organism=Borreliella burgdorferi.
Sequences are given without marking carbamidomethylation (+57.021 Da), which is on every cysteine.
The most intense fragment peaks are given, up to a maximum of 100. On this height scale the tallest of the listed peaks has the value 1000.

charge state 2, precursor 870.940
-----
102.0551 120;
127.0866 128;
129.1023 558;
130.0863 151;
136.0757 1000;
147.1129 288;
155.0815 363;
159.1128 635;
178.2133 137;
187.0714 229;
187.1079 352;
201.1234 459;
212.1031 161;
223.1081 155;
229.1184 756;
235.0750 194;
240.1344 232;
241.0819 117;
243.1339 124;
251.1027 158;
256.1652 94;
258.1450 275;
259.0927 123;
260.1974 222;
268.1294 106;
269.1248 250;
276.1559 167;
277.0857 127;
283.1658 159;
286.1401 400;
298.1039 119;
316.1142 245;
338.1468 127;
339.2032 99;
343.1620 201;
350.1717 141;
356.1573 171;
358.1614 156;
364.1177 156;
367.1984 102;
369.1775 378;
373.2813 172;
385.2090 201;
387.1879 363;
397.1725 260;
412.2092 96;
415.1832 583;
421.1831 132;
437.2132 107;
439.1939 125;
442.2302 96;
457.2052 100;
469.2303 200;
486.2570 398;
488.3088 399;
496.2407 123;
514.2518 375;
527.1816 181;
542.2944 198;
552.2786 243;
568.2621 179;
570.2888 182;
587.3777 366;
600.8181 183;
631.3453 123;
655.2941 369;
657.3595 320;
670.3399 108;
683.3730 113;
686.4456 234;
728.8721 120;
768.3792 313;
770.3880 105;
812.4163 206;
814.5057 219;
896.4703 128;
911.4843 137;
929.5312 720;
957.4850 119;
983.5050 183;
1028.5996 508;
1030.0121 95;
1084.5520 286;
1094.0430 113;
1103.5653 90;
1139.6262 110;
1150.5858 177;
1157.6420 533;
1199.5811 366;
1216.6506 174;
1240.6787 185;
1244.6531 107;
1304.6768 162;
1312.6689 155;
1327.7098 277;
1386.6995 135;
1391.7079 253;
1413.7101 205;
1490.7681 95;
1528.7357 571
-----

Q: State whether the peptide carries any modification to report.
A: Yes, this peptide carries oxidation on M5.

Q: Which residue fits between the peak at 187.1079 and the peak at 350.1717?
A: The interval measures 163.0638 and matches tyrosine (Y), residue mass 163.0633.

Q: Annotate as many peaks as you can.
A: y1 +K = 147.1129, y2 +L = 260.1974, y3 +L = 373.2813, y4 +D = 488.3088, y5 +V = 587.3777, y6 +V = 686.4456, y7 +Q = 814.5057, y8 +D = 929.5312, y9 +V = 1028.5996, y10 +E = 1157.6420, y11 +M(+15.99) = 1304.6768, y12 +S = 1391.7079, b2 +SV = 187.1079, b3 +Y = 350.1717, y1-18 = 129.1023, y1-17 = 130.0863, y10-18 = 1139.6262, y11-64 = 1240.6787, y12-64 = 1327.7098, y13-64 = 1490.7681, a2 = 159.1128, internal-VDQ = 343.1620, internal-SM(+15.99)E = 364.1177, internal-VDQV = 442.2302, internal-YSM(+15.99)E = 527.1816, immonium E = 102.0551, immonium Y = 136.0757

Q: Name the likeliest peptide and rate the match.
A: SVYSM(+15.99)EVDQVVDLLK (confidence 99%)

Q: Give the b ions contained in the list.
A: b2 and b3.

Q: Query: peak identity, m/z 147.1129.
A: mz=147.1129; ion=y1; description=the last residue (K), charge 1+